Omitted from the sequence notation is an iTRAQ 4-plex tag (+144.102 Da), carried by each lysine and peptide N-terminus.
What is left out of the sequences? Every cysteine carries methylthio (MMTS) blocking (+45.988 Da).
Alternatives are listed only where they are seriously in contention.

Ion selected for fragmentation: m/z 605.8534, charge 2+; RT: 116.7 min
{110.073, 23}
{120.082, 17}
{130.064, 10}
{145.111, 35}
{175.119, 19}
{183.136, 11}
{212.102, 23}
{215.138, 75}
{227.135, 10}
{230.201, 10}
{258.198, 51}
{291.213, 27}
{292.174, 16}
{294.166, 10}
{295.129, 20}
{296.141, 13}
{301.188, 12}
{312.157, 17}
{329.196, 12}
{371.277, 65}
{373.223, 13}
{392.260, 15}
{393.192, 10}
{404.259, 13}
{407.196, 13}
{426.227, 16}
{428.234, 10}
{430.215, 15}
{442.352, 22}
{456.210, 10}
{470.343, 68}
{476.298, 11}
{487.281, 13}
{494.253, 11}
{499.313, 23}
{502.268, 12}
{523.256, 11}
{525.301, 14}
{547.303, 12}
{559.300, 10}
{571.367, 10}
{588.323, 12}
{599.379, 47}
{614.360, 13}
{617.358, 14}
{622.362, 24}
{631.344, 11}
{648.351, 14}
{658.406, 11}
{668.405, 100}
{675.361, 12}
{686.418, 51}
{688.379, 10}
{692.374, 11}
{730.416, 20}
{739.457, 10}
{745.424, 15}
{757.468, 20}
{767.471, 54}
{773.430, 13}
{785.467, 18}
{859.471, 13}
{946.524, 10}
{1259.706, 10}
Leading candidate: LLVESVPNPV
Confidence: very strong, 99%
PTMs: only the fixed ones
Monoisotopic mass: 1209.7091 Da
Share of listed intensity explained: 47%
Backbone bonds with an ion: 7 of 9
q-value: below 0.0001
Protein: Nucleotidyltransferase (DN052_14765, A0A2W1JZS9)
Residues: 199-208
Taxon: Acidithiobacillus ferrooxidans
Neutral mass: 1209.692 Da
Order not shown by the fragments: P7-N8, P9-V10
Peak identities: y2 = 215.138; y4 = 426.227; y5 = 525.301; b1 = 258.198; b2 = 371.277; b3 = 470.343; b4 = 599.379; b5 = 686.418; y3-NH3 = 312.157; b5-H2O = 668.405; b6-H2O = 767.471; a1 = 230.201; a3 = 442.352; int(PN) = 212.102

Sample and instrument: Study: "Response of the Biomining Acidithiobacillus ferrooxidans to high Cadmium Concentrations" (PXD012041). Source organism: Acidithiobacillus ferrooxidans ATCC 53993. Recorded for this sample: strain: ATCC 53993; material: cells; itraq mix: control (114), adapted to 100 mM CdSO4 (115), 60 min shock in 75 mM CdSO4 (116). Proteins were proteolysed with trypsin. MS/MS acquired on TripleTOF 5600.